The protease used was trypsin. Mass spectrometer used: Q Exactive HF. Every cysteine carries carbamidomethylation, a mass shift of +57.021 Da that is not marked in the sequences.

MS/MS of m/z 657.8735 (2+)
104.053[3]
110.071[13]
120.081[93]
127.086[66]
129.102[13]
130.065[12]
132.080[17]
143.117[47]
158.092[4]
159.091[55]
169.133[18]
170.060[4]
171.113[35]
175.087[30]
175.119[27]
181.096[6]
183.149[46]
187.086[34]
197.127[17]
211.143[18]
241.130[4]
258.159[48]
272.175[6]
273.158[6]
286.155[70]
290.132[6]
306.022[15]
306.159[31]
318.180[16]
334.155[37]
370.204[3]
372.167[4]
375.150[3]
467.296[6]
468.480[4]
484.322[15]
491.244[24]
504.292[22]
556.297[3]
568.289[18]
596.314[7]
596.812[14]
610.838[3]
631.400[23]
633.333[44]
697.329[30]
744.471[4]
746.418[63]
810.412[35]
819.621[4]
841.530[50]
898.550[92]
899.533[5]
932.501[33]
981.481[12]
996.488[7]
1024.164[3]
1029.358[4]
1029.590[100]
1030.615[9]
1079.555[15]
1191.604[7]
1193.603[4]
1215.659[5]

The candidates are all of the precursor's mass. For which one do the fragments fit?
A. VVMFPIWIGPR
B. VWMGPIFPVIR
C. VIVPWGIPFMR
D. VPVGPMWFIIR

B
Matches (b and y ions) = 3 for A, 8 for B, 3 for C and 3 for D.

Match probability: 0.99
Peak identities: y1 at 175.119; y4 at 484.322; y6 at 744.471; y7 at 841.530; y8 at 898.550; y9 at 1029.590; y10 at 1215.659; b2 at 286.155; y1-NH3 at 158.092; y4-NH3 at 467.296; a2 at 258.159; internal PV-CO at 169.133; internal PI-CO at 183.149; internal PV at 197.127; internal PI at 211.143; internal WMG at 375.150; immonium M at 104.053; immonium F at 120.081; immonium W at 159.091